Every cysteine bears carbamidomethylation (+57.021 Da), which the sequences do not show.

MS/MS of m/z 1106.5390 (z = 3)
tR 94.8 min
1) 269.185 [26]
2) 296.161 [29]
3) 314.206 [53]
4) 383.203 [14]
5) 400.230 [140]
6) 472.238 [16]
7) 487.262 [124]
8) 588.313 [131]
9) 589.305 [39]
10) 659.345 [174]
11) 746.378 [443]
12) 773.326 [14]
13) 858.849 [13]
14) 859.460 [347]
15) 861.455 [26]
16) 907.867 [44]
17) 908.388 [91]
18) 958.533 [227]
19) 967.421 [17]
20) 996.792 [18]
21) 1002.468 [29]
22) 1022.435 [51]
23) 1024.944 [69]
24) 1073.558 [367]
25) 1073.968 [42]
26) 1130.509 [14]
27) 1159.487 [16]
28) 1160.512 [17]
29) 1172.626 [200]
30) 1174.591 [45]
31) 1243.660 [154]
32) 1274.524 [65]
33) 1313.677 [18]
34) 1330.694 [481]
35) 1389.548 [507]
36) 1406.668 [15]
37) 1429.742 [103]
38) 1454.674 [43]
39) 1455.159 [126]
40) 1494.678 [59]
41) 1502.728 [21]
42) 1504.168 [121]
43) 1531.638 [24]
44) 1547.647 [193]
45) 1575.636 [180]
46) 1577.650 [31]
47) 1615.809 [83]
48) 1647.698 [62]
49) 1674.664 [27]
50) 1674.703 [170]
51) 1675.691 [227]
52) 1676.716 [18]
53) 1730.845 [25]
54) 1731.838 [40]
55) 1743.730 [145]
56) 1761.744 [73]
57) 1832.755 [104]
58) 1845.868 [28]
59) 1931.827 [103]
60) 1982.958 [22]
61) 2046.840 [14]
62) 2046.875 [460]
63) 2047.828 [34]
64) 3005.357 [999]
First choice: SLIPPTYEASFEHDDWVSAVDVLSATSPAGR, 99%
PTMs: none
Monoisotopic mass: 3316.5888 Da
From protein: Ribosome biogenesis protein YTM1 (YTM1, A0A8S9A3C4)
Position in protein: 94-124
Organism: Sordaria macrospora
Observed mass: 3316.595 Da
Order not shown by the fragments: S1-I3, P4-E12, H13-D14, D15-W16, P28-R31
Fragment annotation: 296.161 is int PPT; 314.206 is b3; 383.203 is y4-NH3; 400.230 is y4; 487.262 is y5; 588.313 is y6; 659.345 is y7; 746.378 is y8; 859.460 is y9; 958.533 is y10; 1073.558 is y11; 1172.626 is y12; 1243.660 is y13; 1313.677 is y14-NH3; 1330.694 is y14; 1429.742 is y15; 1454.674 is b13-H2O; 1730.845 is y17; 1731.838 is y17 13C; 1982.958 is y19

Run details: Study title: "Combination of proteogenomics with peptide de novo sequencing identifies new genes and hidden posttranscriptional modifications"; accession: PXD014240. Source organism: Sordaria macrospora. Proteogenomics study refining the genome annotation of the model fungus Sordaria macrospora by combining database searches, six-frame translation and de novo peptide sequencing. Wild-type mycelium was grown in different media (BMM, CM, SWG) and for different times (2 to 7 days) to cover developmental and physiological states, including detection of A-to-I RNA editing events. Conditions of this sample: strain: R19027 (wild type); genotype: wild type; genome: PRJNA391581; material: mycelium; time: 7 days; medium: BMM liquid medium; method: trypsin digestion, pH 8. Proteins were subjected to digestion with trypsin.